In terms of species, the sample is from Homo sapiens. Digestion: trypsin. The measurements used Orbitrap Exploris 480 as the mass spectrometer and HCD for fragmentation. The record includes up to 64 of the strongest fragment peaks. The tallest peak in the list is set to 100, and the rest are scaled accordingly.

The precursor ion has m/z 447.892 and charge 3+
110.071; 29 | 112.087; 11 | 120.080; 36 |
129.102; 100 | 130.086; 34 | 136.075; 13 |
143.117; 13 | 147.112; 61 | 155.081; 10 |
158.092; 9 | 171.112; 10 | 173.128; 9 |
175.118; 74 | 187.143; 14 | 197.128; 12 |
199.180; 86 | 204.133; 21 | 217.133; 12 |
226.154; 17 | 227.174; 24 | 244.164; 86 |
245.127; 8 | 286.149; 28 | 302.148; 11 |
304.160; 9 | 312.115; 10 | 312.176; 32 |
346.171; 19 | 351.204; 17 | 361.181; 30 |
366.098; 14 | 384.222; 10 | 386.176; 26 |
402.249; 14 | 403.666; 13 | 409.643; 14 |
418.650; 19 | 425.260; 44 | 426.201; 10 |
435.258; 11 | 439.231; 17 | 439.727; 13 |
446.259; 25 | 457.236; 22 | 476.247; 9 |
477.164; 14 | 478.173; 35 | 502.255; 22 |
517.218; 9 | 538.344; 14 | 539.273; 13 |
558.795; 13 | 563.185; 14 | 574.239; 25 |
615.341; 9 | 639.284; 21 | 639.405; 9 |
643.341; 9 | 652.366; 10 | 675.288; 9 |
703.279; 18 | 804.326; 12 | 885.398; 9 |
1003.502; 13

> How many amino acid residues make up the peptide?
Its length is 11 residues.

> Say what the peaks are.
175.118 is y1 | 312.176 is y2 | 425.260 is y3 | 538.344 is y4 | 386.176 is b3 | 517.218 is b4 | 574.239 is b5 | 703.279 is b6 | 804.326 is b7 | 158.092 is y1-NH3 | 675.288 is a6 | 110.071 is immonium H | 112.087 is immonium R-NH3

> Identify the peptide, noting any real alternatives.
RNDMGETLLHR (firm, 99%)

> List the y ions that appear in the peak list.
y1, y2, y3 and y4.

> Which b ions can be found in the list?
b3, b4, b5, b6 and b7.

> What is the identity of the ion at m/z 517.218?
The signal at m/z 517.218 corresponds to b4, namely the first 4 residues (RNDM), charge 1+.